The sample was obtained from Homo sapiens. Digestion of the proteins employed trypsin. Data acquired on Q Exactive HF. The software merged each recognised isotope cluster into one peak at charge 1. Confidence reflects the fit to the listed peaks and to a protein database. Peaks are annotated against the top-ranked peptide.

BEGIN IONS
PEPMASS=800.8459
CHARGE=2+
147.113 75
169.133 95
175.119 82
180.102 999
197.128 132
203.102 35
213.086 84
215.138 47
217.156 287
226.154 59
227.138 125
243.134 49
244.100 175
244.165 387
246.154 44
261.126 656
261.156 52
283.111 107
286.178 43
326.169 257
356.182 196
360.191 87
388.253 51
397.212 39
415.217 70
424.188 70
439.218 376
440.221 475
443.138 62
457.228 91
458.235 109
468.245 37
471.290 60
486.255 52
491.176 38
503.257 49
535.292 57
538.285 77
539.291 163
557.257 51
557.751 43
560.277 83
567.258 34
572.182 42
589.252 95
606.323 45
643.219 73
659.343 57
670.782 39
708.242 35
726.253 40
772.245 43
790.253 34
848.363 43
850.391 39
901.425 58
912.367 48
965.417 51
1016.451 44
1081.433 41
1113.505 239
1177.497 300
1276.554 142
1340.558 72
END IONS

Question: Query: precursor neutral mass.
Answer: 1599.677 Da, found by subtracting 1.00728 from the m/z and multiplying the difference by 2.

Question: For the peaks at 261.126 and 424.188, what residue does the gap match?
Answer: The residue matching the gap of 163.062 is tyrosine (Y), residue mass 163.063.

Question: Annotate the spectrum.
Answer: 147.113: y(1) +K, 388.253: y(3) +LQ, 535.292: y(4) +M[Oxidation], 606.323: y(5) +A, 850.391: y(7) +DE, 965.417: y(8) +D, 1177.497: y(10) +PD, 589.252: y(10)++, 1340.558: y(11) +Y, 670.782: y(11)++, 261.126: b(2) +LM[Oxidation], 424.188: b(3) +Y, 471.290: y(4)-CH4SO, 901.425: y(8)-CH4SO, 1016.451: y(9)-CH4SO, 1113.505: y(10)-CH4SO, 557.257: y(10)-CH4SO++, 1276.554: y(11)-CH4SO, 197.128: b(2)-CH4SO, 360.191: b(3)-CH4SO, 443.138: int(PDDD), 491.176: int(YPDD), 572.182: int(PDDDE), 643.219: int(PDDDEA)

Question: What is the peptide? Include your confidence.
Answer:
1. LM[Oxidation]YPDDDEAM[Oxidation]LQK, confident

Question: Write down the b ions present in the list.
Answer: b2 and b3.